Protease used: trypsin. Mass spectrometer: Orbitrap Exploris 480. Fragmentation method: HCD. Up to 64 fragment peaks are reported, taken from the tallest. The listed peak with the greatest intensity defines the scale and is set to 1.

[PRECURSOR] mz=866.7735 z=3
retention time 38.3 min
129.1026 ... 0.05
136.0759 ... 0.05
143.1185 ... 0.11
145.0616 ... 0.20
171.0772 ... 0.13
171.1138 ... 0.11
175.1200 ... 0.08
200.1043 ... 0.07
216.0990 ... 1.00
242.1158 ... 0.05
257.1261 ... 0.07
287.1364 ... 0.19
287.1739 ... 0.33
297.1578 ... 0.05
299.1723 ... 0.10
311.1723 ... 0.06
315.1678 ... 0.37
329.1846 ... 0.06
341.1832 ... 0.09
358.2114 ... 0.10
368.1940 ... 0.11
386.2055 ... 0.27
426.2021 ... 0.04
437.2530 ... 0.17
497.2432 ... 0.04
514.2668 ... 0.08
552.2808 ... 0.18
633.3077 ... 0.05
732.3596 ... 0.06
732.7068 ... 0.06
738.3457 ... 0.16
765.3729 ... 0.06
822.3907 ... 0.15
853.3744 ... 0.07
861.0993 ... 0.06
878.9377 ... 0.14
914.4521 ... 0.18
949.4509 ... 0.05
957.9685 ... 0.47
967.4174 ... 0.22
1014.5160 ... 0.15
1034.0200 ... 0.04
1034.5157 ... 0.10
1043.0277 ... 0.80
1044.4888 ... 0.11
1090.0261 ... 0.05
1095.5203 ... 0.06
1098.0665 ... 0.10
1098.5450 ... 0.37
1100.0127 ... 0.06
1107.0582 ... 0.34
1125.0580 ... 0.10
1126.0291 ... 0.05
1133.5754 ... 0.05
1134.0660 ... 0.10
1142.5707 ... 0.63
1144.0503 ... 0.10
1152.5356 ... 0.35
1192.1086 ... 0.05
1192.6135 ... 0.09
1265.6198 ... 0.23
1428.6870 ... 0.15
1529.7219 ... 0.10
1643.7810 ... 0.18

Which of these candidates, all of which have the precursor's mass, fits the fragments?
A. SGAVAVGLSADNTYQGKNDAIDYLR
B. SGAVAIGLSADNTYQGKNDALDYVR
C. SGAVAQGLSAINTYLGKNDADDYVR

C fits best. The counts of b and y ions that match are 8 for A, 10 for B and 28 for C.

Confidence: 99%
Fragment assignments: 136.0759 Imm-Y, 143.1185 internal AV-28, 145.0616 b2, 171.1138 internal AV, 175.1200 y1, 200.1043 internal AQ, 216.0990 b3, 257.1261 internal AQG, 287.1739 a4, 297.1578 b4-18, 299.1723 internal VAQ, 311.1723 internal INT-18, 315.1678 b4, 329.1846 internal INT, 358.2114 a5, 368.1940 b5-18, 386.2055 b5, 437.2530 y3, 497.2432 b6-17, 514.2668 b6, 552.2808 y4, 633.3077 y11(2+), 738.3457 y6, 765.3729 y13(2+), 822.3907 y14(2+), 853.3744 y7, 861.0993 prec-17(3+), 878.9377 y15(2+), 914.4521 y16(2+), 949.4509 y17-17(2+), 957.9685 y17(2+), 967.4174 y8, 1014.5160 y18(2+), 1034.0200 y19-18(2+), 1034.5157 y19-17(2+), 1043.0277 y19(2+), 1095.5203 y9, 1098.5450 y20-17(2+), 1107.0582 y20(2+), 1133.5754 y21-18(2+), 1134.0660 y21-17(2+), 1142.5707 y21(2+), 1152.5356 y10, 1192.1086 y22(2+), 1192.6135 y22(2+)+i, 1265.6198 y11, 1428.6870 y12, 1529.7219 y13, 1643.7810 y14